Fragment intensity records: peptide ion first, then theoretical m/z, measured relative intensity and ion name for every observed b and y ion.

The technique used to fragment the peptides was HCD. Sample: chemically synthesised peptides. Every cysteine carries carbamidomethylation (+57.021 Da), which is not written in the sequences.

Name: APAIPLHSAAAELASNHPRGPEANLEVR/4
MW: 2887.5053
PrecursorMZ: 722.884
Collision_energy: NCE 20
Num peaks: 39
169.097 7 b2
240.134 13 b3
274.187 6 y2
353.218 30 b4
429.745 2 b9++
465.264 3 b10++
500.782 1 b11++
525.938 1 y14+++
549.617 3 y15+++
565.304 8 b12++
587.311 2 y16+++
619.336 6 y11++
621.846 6 b13++
630.326 1 y17+++
654.005 1 y18+++
657.364 3 b14++
687.865 5 y12++
700.880 2 b15++
701.363 3 y20+++
730.373 4 y21+++
744.887 4 y13++
776.060 5 y22+++
788.403 13 y14++
823.922 13 y15++
826.431 3 b17++
846.105 100 y24+++
872.449 10 b26+++
880.464 7 y16++
883.800 4 y25+++
905.472 1 b27+++
907.479 13 y26+++
939.830 1 y27+++
944.985 4 y17++
980.503 2 y18++
981.519 1 b20++
1016.022 2 y19++
1051.541 2 y20++
1095.057 2 y21++
1129.600 2 b12

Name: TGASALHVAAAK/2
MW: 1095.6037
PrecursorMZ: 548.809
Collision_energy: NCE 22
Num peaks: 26
147.113 33 y1
159.076 29 b2
218.150 28 y2
230.114 42 b3
289.187 20 y3
317.146 23 b4
360.224 27 y4
388.183 31 b5
390.740 3 y8++
434.256 76 y9++
440.238 3 b10++
459.293 28 y5
469.775 97 y10++
475.756 3 b11++
498.285 56 y11++
501.267 30 b6
596.352 100 y6
638.326 21 b7
709.436 75 y7
737.394 25 b8
780.473 49 y8
808.431 22 b9
879.468 23 b10
938.542 11 y10
950.505 38 b11
995.563 5 y11

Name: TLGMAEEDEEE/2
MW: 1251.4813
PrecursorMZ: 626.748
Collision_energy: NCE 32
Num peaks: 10
148.060 100 y1
215.139 15 b2
272.160 27 b3
277.103 9 y2
403.201 7 b4
474.238 6 b5
603.281 7 b6
732.323 5 b7
847.350 13 b8
976.393 5 b9

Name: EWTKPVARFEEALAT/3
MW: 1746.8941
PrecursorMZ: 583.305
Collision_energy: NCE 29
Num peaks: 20
120.066 94 y1
191.103 37 y2
304.187 1 y3
316.129 14 b2
417.177 9 b3
484.769 1 b8++
504.261 1 y9++
545.272 1 b4
558.303 1 b9++
622.825 4 b10++
633.309 1 y6
642.325 1 b5
687.346 22 b11++
722.865 100 b12++
741.393 1 b6
779.407 50 b13++
814.925 17 b14++
968.531 1 b8
1373.685 1 b11
1444.722 4 b12

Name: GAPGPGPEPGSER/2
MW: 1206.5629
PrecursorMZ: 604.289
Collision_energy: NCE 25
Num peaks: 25
129.066 1 b2
175.119 1 y1
226.119 1 b3
283.140 1 b4
304.162 1 y2
380.193 1 b5
386.185 1 y7++
391.194 1 y3
414.696 1 y8++
437.214 1 b6
448.215 1 y4
463.222 11 y9++
491.733 2 y10++
540.259 100 y11++
545.268 2 y5
575.778 1 y12++
663.310 1 b8
674.310 1 y6
771.363 2 y7
828.385 1 y8
904.416 1 b11
925.437 2 y9
982.459 2 y10
1033.458 1 b12
1079.512 1 y11

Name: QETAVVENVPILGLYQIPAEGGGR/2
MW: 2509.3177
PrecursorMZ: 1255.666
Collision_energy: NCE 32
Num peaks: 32
175.119 3 y1
232.140 1 y2
258.108 12 b2
289.162 2 y3
346.183 22 y4
359.156 7 b3
430.193 15 b4
475.226 4 y5
529.262 19 b5
546.263 3 y6
628.330 8 b6
643.316 100 y7
756.400 14 y8
757.373 8 b7
770.928 1 y15++
871.416 10 b8
884.458 10 y9
970.484 9 b9
1047.522 13 y10
1160.606 4 y11
1180.621 1 b11
1217.627 24 y12
1293.705 1 b12
1330.711 12 y13
1443.795 2 y14
1463.810 1 b14
1540.848 99 y15
1639.917 6 y16
1753.960 7 y17
1754.932 8 b16
1883.002 8 y18
1982.071 6 y19